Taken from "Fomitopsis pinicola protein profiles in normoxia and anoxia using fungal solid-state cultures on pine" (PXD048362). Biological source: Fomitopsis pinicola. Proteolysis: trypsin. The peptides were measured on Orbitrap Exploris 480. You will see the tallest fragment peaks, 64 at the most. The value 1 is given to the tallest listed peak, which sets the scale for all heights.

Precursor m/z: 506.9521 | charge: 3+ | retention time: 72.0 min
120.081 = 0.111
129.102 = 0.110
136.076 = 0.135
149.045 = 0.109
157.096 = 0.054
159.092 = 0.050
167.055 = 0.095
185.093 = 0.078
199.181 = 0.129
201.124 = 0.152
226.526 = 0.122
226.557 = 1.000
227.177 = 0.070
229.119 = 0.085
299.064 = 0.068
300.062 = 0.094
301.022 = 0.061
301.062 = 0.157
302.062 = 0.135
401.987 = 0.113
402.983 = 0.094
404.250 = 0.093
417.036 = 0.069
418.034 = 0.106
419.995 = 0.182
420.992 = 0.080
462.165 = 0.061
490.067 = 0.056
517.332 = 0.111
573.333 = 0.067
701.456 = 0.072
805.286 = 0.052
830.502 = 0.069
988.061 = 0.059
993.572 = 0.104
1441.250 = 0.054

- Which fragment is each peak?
  404.250 y3 +KEK, 517.332 y4 +L, 701.456 y6 +AI, 830.502 y7 +E, 993.572 y8 +Y, 229.119 b2 +LD, 129.102 y1-H2O, 201.124 a2, 136.076 Y immonium

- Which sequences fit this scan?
  LDPSIYEAILKEK
P(correct): 99%

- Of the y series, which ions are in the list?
  y3, y4, y6, y7 and y8.

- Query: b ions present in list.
  b2.

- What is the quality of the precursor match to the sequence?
  The calculated value is m/z 506.9520, and the resulting error is +0.2 ppm.

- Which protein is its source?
  RuvB-like helicase (DAEQUDRAFT_770263, A0A165KZC2, Daedalea quercina), residues 186 to 198 (shared; other genes: 1).